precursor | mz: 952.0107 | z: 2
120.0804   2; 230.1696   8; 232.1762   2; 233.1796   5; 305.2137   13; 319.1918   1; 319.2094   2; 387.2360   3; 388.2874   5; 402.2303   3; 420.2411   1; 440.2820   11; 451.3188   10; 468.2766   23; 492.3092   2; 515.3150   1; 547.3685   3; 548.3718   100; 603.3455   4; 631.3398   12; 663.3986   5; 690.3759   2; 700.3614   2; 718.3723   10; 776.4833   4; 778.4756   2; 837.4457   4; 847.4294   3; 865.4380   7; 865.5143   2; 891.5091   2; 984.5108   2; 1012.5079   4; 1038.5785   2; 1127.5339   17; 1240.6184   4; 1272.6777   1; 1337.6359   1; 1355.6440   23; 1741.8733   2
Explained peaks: 451.3188 -> y1 +K(tmtpro) | 548.3718 -> y2 +P | 663.3986 -> y3 +D | 776.4833 -> y4 +L | 891.5091 -> y5 +D | 1038.5785 -> y6 +F | 1272.6777 -> y8 +SF | 468.2766 -> b1 +(tmtpro)-Y | 631.3398 -> b2 +Y | 718.3723 -> b3 +S | 865.4380 -> b4 +F | 1012.5079 -> b5 +F | 1127.5339 -> b6 +D | 1240.6184 -> b7 +L | 1355.6440 -> b8 +D | 700.3614 -> b3-H2O | 847.4294 -> b4-H2O | 1337.6359 -> b8-H2O | 440.2820 -> a1 | 603.3455 -> a2 | 690.3759 -> a3 | 837.4457 -> a4 | 984.5108 -> a5 | 120.0804 -> imm(F) | 305.2137 -> intact tag
Candidate peptides:
1. (tmtpro)-YYSFFDLDPK(tmtpro) - high
Mods: a TMTpro tag on the N-terminus and a TMTpro tag on K10 | Theoretical neutral mass: 1902.0060 Da | Error: +0.4 ppm | Share of listed intensity explained: 86% | Cleavages seen: 9 of 9 | Precursor neutral mass: 1902.007 Da | Order not shown by the fragments: none

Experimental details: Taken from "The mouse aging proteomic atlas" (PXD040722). The sample is from Mus musculus. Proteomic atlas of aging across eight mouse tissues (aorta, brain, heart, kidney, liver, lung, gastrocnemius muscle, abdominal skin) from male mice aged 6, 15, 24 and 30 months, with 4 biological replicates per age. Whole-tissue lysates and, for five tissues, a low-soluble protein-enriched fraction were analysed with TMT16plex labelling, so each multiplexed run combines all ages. Sample details: strain: C57BL/6J; genotype: wild type; mixed in run: ages 6, 15, 24 and 30 months. Digest: trypsin. Spectrometer: Orbitrap Fusion Lumos.